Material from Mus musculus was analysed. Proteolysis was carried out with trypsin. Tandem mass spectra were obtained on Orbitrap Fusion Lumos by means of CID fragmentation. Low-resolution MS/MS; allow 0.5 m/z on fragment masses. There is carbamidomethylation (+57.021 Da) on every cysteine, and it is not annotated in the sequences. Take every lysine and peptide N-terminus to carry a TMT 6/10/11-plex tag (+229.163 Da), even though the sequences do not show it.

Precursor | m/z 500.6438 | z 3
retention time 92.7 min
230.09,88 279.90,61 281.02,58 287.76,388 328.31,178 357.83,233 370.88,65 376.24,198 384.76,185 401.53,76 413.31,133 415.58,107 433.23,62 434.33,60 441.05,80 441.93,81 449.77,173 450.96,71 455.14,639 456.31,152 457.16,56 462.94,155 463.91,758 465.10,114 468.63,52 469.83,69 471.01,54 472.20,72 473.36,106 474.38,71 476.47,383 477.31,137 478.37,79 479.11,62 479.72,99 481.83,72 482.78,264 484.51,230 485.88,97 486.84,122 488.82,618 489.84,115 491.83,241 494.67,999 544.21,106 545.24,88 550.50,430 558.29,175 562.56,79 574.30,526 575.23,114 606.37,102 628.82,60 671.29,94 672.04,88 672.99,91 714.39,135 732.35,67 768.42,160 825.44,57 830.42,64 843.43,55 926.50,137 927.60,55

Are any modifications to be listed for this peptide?
Nope.

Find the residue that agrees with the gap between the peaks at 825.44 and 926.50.
Taking the difference yields 101.06, in agreement with threonine (T), residue mass 101.05.

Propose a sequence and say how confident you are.
VTQPLGTPTK
Est. probability: 0.99

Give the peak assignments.
376.24  y1+
477.31  y2+
574.30  y3+
287.76  y3++
732.35  y5+
558.29  b3+
768.42  b5+
384.76  b5++
825.44  b6+
413.31  b6++
926.50  b7+
463.91  b7++
714.39  y5-H2O+
357.83  y5-H2O++
494.67  p-H2O+++
575.23  y3+ iso1
927.60  b7+ iso1